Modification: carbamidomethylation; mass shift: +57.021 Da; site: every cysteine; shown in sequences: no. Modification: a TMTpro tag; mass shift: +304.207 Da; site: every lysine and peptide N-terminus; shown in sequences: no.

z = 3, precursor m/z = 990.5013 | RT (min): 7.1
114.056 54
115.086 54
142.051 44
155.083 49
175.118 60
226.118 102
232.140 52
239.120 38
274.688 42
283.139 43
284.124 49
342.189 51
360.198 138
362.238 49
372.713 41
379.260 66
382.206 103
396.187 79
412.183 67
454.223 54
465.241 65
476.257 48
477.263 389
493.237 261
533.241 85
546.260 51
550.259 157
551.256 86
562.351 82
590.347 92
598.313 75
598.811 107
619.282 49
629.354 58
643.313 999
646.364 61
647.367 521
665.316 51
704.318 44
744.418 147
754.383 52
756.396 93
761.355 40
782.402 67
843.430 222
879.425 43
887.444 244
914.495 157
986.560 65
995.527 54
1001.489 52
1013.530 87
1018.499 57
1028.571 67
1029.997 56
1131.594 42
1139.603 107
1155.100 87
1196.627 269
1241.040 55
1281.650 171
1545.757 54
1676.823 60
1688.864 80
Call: GDIGPP(+15.99)GPQGPP(+15.99)GPQGPNGLSIPGEQGR
Est. probability: 70%
Neutral mass: 2968.482 Da
Fragment matches:
114.056 54 ?
115.086 54 ?
142.051 44 ?
155.083 49 int. GP
175.118 60 y1
226.118 102 int. PQ
232.140 52 y2
239.120 38 ?
274.688 42 ?
283.139 43 int. GPQ
284.124 49 int. PGE
342.189 51 y3-H2O
360.198 138 y3
362.238 49 b1
372.713 41 ?
379.260 66 ?
382.206 103 int. PNGL
396.187 79 int. P(+15.99)GPQ
412.183 67 int. PGEQ
454.223 54 ?
465.241 65 ?
476.257 48 ?
477.263 389 b2
493.237 261 int. PP(+15.99)GPQ
533.241 85 ?
546.260 51 y5
550.259 157 int. PP(+15.99)GPQG
551.256 86 int. PQGPNG
562.351 82 a3
590.347 92 b3
598.313 75 ?
598.811 107 ?
619.282 49 ?
629.354 58 b4-H2O
643.313 999 y6
646.364 61 ?
647.367 521 b4
665.316 51 ?
704.318 44 ?
744.418 147 b5
754.383 52 ?
756.396 93 y7
761.355 40 ?
782.402 67 y16++
843.430 222 y8
879.425 43 ?
887.444 244 y18++
914.495 157 b7
986.560 65 ?
995.527 54 y10-H2O
1001.489 52 ?
1013.530 87 y10
1018.499 57 ?
1028.571 67 ?
1029.997 56 ?
1131.594 42 ?
1139.603 107 b9
1155.100 87 ?
1196.627 269 b10
1241.040 55 ?
1281.650 171 y13
1545.757 54 y16-H2O
1676.823 60 y17
1688.864 80 b15

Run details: The biological source of the sample is Homo sapiens. Conditions of this sample: run type: fraction series; material: spinal cord tissue; extract: high-pH reversed-phase peptide fraction; fraction: 62. Proteins were digested with trypsin. The instrument was Orbitrap Astral, and the fragmentation method was HCD.